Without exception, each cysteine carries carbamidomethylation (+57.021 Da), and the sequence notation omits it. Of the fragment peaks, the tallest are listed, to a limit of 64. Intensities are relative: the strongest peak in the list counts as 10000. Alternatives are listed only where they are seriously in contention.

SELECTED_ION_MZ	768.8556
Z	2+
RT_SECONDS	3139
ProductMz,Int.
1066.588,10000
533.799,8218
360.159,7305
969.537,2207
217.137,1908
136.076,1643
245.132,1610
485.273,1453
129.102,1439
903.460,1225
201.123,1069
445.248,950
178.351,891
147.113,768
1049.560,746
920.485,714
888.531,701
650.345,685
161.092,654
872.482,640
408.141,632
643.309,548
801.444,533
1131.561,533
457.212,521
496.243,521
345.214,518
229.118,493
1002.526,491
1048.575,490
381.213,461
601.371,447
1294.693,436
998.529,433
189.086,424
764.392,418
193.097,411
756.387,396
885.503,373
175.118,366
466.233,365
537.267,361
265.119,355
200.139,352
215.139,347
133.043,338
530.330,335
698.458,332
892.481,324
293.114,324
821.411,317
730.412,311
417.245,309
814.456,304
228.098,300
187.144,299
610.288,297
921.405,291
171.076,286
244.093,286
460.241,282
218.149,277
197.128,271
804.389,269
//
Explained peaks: y1-H2O 129.102 | imm. C(cam) 133.043 | imm. Y 136.076 | y1 147.113 | a2 161.092 | b2-H2O 171.076 | b2 189.086 | y2-H2O 200.139 | y2-NH3 201.123 | y2 218.149 | b3-H2O 228.098 | y3 381.213 | y4 496.243 | y5 643.309 | y6 756.387 | y7 903.460 | y8 1002.526 | y9 1131.561
Putative peptide: TSGCEVFLFDYAK (0.99)
Mods: only the fixed ones | Matched intensity: 19% | Precursor neutral mass: 1535.697 Da | Residues the ladder does not order: T1-S2, G3-C4

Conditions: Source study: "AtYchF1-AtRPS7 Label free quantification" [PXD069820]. Sample from Arabidopsis thaliana. Experimental condition: material: whole seedlings; time: 11 days old. The enzyme used for digestion was trypsin. Run on Orbitrap Fusion Lumos, fragmented with HCD.